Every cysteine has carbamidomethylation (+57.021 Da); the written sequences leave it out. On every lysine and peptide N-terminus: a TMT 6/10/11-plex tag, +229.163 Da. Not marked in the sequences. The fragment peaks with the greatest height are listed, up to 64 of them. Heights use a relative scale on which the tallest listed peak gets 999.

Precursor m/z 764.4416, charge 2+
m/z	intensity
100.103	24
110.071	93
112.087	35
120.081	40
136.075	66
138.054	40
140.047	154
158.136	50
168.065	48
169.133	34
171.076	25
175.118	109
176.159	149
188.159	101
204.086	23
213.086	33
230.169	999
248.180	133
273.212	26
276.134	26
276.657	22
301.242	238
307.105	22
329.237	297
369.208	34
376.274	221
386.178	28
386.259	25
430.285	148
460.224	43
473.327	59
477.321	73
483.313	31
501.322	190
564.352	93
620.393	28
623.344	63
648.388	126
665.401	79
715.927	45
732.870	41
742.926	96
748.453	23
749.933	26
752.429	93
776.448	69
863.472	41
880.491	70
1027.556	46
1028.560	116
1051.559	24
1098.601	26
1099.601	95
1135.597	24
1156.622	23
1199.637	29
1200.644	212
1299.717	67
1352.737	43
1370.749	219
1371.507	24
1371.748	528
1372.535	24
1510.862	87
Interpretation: VTAFQSTSTK
P(correct): 99%
Precursor mass error: -1.5 ppm
Bond coverage: 9 of 9
From protein: Uncharacterized protein (NEMVEDRAFT_v1g213259, A7SJL2)
Protein's organism: Nematostella vectensis
Ion assignments: 120.081 (imm(F)) | 230.169 (whole tag) | 301.242 (a1) | 329.237 (b1) | 376.274 (y1) | 430.285 (b2) | 473.327 (a3) | 477.321 (y2) | 483.313 (b3-H2O) | 501.322 (b3) | 564.352 (y3) | 620.393 (a4) | 648.388 (b4) | 665.401 (y4) | 748.453 (a5) | 752.429 (y5) | 776.448 (b5) | 863.472 (b6) | 880.491 (y6) | 1027.556 (y7) | 1051.559 (b8) | 1098.601 (y8) | 1199.637 (y9)

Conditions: Source species: Nematostella vectensis. Sample details: material: decellularized mesoglea (extracellular matrix). enzyme=trypsin. Mass spectrometer used: Q Exactive.